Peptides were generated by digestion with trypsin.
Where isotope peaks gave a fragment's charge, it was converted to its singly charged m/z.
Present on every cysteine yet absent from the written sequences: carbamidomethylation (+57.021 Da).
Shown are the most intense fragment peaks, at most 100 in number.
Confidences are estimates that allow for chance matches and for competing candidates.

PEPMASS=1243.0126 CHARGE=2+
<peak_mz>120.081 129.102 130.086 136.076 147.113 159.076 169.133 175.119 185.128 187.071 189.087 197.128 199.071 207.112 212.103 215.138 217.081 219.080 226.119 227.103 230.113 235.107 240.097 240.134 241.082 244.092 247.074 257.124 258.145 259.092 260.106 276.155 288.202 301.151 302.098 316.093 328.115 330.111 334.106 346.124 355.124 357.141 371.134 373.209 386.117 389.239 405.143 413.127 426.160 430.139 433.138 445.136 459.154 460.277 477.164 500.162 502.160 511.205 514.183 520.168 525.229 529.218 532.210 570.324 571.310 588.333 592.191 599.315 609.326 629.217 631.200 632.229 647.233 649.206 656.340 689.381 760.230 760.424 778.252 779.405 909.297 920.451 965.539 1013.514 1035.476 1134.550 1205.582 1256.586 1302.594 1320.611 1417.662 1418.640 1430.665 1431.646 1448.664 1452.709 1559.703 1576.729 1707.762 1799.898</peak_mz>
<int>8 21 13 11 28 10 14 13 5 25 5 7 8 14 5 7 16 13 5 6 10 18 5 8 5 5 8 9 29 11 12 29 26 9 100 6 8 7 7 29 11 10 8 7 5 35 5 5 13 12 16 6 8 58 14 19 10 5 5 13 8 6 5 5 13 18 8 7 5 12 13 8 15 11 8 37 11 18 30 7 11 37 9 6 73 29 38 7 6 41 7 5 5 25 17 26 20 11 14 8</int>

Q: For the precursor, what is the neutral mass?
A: 2484.011 Da, calculated as (m/z − 1.00728) × 2.

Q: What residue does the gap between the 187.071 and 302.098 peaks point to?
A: The observed gap, 115.027, agrees with the residue mass of aspartate (D), 115.027.

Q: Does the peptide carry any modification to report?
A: Yes. To be listed: deamidation on N1.

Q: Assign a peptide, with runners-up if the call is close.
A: N[Deamidated]ADMSEEMQQDAVDCATQALEK
Match confidence: confident

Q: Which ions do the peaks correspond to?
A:
mz,ion
147.113,y1 +K
276.155,y2 +E
389.239,y3 +L
460.277,y4 +A
588.333,y5 +Q
689.381,y6 +T
760.424,y7 +A
920.451,y8 +C
1035.476,y9 +D
1134.550,y10 +V
1205.582,y11 +A
1320.611,y12 +D
1448.664,y13 +Q
1576.729,y14 +Q
1707.762,y15 +M
187.071,b2 +N[Deamidated]A
302.098,b3 +D
433.138,b4 +M
520.168,b5 +S
649.206,b6 +E
778.252,b7 +E
909.297,b8 +M
129.102,y1-H2O
130.086,y1-NH3
258.145,y2-H2O
570.324,y5-H2O
571.310,y5-NH3
1302.594,y12-H2O
1430.665,y13-H2O
1431.646,y13-NH3
1559.703,y14-NH3
502.160,b5-H2O
631.200,b6-H2O
159.076,a2
405.143,a4
185.128,AL internal
189.087,SE-CO internal
199.071,SE-H2O internal
212.103,TQ-H2O internal
217.081,SE internal
219.080,MS internal
230.113,TQ internal
241.082,EE-H2O internal
244.092,QD internal
247.074,DM internal
257.124,QQ internal
259.092,EE internal
260.106,MQ internal
301.151,ATQ internal
316.093,DMS-H2O internal
328.115,SEE-H2O internal
334.106,DMS internal
346.124,SEE internal
477.164,MSEE internal